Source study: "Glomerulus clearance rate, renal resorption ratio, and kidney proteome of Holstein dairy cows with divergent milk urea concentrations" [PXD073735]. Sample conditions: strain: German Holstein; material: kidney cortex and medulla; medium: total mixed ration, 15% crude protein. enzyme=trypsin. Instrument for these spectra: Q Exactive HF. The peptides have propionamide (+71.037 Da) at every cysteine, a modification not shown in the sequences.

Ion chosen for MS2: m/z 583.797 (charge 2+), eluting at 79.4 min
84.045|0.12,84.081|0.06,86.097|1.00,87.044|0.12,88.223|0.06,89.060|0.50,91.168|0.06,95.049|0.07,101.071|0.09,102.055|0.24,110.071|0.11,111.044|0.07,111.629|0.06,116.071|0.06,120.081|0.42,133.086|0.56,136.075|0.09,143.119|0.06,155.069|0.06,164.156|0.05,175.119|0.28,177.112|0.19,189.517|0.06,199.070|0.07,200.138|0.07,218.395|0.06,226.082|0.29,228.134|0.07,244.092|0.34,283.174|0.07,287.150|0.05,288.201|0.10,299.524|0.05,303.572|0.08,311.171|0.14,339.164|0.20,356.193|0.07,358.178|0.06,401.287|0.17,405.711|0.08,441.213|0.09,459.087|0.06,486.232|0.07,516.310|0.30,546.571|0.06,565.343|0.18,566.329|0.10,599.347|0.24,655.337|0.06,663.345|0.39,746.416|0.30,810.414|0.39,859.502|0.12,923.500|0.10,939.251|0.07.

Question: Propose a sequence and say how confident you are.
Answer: ENLFM(ox)DLLR, 0.99

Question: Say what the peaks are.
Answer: y1+ 175.119, y2+ 288.201, y3+ 401.287, y4+ 516.310, y5+ 663.345, y6+ 810.414, y6++ 405.711, y7+ 923.500, b2+ 244.092, y5-CH4SO+ 599.347, y6-CH4SO+ 746.416, y7-CH4SO+ 859.502, b2-H2O+ 226.082, b3-H2O+ 339.164, b4-H2O+ 486.232, a1+ 102.055, NL-CO internal 200.138, NL internal 228.134, immonium E-H2O 84.045, immonium L/I 86.097, immonium F 120.081